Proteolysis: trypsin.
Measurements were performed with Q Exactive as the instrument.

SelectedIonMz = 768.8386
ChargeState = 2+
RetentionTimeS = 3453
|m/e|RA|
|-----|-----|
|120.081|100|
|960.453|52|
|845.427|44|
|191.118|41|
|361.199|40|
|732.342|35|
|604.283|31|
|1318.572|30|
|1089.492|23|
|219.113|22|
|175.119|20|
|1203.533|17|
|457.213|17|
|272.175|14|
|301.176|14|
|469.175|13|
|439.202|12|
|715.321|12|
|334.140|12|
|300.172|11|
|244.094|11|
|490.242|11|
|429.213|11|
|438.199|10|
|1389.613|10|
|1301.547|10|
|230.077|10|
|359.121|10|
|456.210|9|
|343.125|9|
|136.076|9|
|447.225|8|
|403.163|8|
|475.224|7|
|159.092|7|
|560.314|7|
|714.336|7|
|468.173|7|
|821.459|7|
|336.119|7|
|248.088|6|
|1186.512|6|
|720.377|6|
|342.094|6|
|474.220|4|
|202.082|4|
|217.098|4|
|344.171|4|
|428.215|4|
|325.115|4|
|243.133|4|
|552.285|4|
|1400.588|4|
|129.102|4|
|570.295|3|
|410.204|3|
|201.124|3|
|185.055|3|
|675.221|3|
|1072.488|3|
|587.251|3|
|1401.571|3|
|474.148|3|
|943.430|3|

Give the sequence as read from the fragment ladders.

The neutral mass is 1535.663 Da for the 2+ precursor at m/z 768.8386.

y-ion ladder, read starting at the C-terminus, from H2O plus a proton (19.018):
y1 175.119: +156.101 = R
y2 361.199: +186.080 = W
y3 490.242: +129.043 = E
y4 604.283: +114.041 = N
y5 732.342: +128.059 = Q
y6 845.427: +113.085 = L/I
y7 960.453: +115.026 = D
y8 1089.492: +129.039 = E
y9 1203.533: +114.041 = N
y10 1318.572: +115.039 = D
y11 1389.613: +71.041 = A
Intact peptide (MH+) less the final y ion: 147.06 = F

b series, reading in from the N-terminus, initial value a proton (1.007):
b2 219.113: +218.106 = a gap that may be A + F (this step gives no order)
b3 334.140: +115.027 = D

The peptide comes out as FADNEDLQNEWR, calculated mass 1535.664 Da. The masses do not tell L from I, so that choice is not read from the ladders.

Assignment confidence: high
Matched peaks:
120.081  F immonium
159.092  W immonium
175.119  y1
191.118  a2
202.082  internal DN-28
219.113  b2
230.077  internal DN
244.094  internal NE
334.140  b3
344.171  y2-17
359.121  internal DNE
361.199  y2
474.148  internal DNED
490.242  y3
604.283  y4
675.221  b6-17
714.336  y5-18
715.321  y5-17
732.342  y5
845.427  y6
943.430  y7-17
960.453  y7
1089.492  y8
1186.512  y9-17
1203.533  y9
1301.547  y10-17
1318.572  y10
1389.613  y11